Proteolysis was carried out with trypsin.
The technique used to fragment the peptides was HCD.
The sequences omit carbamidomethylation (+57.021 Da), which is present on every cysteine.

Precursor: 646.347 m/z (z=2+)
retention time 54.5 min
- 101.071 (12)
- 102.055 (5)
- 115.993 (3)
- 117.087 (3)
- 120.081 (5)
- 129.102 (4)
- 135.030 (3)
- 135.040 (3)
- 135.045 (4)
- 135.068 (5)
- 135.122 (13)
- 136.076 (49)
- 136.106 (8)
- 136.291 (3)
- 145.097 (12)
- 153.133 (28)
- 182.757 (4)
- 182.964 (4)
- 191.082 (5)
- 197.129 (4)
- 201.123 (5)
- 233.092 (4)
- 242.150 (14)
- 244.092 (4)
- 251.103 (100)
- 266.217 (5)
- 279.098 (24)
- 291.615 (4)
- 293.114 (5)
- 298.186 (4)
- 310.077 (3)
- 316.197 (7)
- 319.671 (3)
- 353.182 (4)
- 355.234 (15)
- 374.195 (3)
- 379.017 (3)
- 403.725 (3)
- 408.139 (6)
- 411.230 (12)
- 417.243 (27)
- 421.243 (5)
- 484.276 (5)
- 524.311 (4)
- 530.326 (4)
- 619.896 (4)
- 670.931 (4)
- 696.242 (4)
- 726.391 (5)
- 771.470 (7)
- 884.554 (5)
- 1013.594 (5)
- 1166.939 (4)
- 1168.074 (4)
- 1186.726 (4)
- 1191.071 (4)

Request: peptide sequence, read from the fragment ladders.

The precursor at m/z 646.347 with charge 2+ has a neutral mass of 1290.679 Da.

y-ion ladder, read starting at the C-terminus, from H2O plus a proton (19.018):
y1 153.133: +134.115 = K(+6.02)
y2 316.197: +163.064 = Y
y3 417.243: +101.046 = T
y4 530.326: +113.083 = L/I
y6 771.470: +241.144 = perhaps L/I + Q (order unknown)
y7 884.554: +113.084 = L/I
y8 1013.594: +129.040 = E
Remainder from the last y ion to MH+: 278.09 = perhaps D + Y, or F + M, or M + M(+15.99) (order unknown)

b fragments, read from the N-terminus, starting with one proton (1.007):
b2 279.098: +278.091 = perhaps D + Y, or F + M, or M + M(+15.99) (order unknown)
b3 408.139: +129.041 = E

So far the sequence reads [278.091 Da]EL[241.144 Da]LTYK[Label:13C(6)], with masses in place of the unread parts. L stands for leucine or isoleucine, which have the same mass.

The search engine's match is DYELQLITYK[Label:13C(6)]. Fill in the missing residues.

DY weighs 278.090, for the gap of 278.091.
QL weighs 241.143, for the gap of 241.144.
Total: 1290.680 Da calculated, 1290.679 Da from the precursor.

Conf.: very high
Annotation:
153.133: y1
316.197: y2
417.243: y3
530.326: y4
771.470: y6
884.554: y7
1013.594: y8
279.098: b2
408.139: b3
135.122: y1-H2O
136.106: y1-NH3
298.186: y2-H2O
251.103: a2
242.150: internal LQ
293.114: internal YE
355.234: internal LQL
484.276: internal ELQL
101.071: Q immonium
102.055: E immonium
136.076: Y immonium